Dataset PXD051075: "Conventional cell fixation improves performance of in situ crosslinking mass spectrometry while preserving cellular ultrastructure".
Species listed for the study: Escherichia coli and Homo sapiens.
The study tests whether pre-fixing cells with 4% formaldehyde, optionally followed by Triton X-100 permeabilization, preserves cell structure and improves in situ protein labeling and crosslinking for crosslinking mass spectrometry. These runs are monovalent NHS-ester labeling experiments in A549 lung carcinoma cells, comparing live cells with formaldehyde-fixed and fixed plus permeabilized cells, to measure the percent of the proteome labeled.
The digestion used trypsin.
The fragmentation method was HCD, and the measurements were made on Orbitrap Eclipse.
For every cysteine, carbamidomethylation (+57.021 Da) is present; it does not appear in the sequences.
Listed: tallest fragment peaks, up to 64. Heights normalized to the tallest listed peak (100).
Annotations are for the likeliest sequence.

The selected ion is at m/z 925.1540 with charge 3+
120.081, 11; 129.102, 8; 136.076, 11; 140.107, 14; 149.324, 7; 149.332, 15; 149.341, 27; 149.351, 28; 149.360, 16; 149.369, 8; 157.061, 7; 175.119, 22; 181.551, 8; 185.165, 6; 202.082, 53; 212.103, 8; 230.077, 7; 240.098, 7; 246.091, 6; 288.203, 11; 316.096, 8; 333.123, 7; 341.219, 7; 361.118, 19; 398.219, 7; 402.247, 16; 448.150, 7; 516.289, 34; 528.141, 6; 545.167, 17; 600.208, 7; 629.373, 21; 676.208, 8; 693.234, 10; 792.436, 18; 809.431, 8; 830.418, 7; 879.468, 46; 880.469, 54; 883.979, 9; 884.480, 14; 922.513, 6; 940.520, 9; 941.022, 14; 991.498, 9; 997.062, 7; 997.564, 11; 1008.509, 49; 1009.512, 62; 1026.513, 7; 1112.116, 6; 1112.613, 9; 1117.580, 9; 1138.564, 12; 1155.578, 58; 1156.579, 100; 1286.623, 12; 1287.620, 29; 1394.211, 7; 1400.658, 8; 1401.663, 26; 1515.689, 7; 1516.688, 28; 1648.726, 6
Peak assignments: nothing assigned
Sequence: no reliable match